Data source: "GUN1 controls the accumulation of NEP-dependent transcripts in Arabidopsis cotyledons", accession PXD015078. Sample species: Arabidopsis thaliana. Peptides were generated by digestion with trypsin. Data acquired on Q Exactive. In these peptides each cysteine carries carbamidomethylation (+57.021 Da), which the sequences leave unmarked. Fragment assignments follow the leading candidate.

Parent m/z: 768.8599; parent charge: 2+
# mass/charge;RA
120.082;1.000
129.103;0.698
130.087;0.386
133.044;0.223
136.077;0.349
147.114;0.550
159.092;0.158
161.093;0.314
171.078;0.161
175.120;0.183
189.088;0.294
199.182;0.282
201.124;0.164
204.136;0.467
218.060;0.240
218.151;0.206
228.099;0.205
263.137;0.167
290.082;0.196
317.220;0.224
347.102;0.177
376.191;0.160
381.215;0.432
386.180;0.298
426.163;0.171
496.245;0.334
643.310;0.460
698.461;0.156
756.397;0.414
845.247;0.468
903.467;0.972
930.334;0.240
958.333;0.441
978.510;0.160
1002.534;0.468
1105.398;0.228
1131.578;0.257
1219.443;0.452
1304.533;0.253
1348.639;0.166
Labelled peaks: 147.114 y1, 218.151 y2, 381.215 y3, 496.245 y4, 643.310 y5, 756.397 y6, 903.467 y7, 1002.534 y8, 1131.578 y9, 1348.639 y11, 189.088 b2, 129.103 y1-H2O, 130.087 y1-NH3, 201.124 y2-NH3, 171.078 b2-H2O, 228.099 b3-H2O, 161.093 a2, 218.060 int GC, 290.082 int CE, 347.102 int GCE, 376.191 int EVF, 120.082 imm F, 133.044 imm C(cam), 136.077 imm Y
Likeliest peptide: TSGCEVFLFDYAK (almost certain)
Formula: C70H101N15O22S | Backbone bonds with an ion: 10 of 12